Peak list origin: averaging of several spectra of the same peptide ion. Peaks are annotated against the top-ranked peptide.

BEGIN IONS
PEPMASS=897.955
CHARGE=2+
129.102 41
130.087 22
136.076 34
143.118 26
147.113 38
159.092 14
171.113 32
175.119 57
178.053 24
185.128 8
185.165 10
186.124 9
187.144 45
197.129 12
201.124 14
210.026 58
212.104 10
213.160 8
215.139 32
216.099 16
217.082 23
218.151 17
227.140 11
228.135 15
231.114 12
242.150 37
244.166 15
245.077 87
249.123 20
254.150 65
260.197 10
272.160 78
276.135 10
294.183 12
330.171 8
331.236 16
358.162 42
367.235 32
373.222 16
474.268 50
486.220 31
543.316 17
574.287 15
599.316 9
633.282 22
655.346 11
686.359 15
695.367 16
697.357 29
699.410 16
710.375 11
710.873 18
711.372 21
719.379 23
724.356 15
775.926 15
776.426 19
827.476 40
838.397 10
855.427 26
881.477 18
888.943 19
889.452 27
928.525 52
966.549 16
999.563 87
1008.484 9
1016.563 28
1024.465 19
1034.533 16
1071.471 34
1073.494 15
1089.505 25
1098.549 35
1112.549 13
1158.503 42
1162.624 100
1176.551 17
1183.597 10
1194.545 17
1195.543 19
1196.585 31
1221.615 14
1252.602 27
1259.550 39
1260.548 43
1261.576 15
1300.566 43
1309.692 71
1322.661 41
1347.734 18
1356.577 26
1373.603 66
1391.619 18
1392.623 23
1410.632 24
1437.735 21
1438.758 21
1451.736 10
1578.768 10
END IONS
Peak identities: 147.113 [y1], 218.151 [y2], 331.236 [y3], 543.316 [y5], 699.410 [y6], 827.476 [y8], 928.525 [y9], 999.563 [y10], 1162.624 [y11], 1309.692 [y12], 655.346 [y12 2+], 1437.735 [y13], 719.379 [y13 2+], 775.926 [y14 2+], 245.077 [b2], 358.162 [b3], 486.220 [b4], 633.282 [b5], 1252.602 [b11], 129.102 [y1-H2O], 130.087 [y1-NH3], 201.124 [y2-NH3], 710.375 [y13-H2O 2+], 710.873 [y13-NH3 2+], 217.082 [a2], 330.171 [a3], 888.943 [parent-H2O 2+], 889.452 [parent-NH3 2+], 136.076 [imm Y], 711.372 [y13-NH3 2+ iso1], 776.426 [y14 2+ iso1], 1438.758 [y13 iso1]
Leading candidate: DEIQFYATGARPDLAK
Conf.: secure, 99%
Other contenders: none close
Protein's organism: Escherichia coli

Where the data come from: The origin of the sample is Escherichia coli. The method of fragmentation was HCD.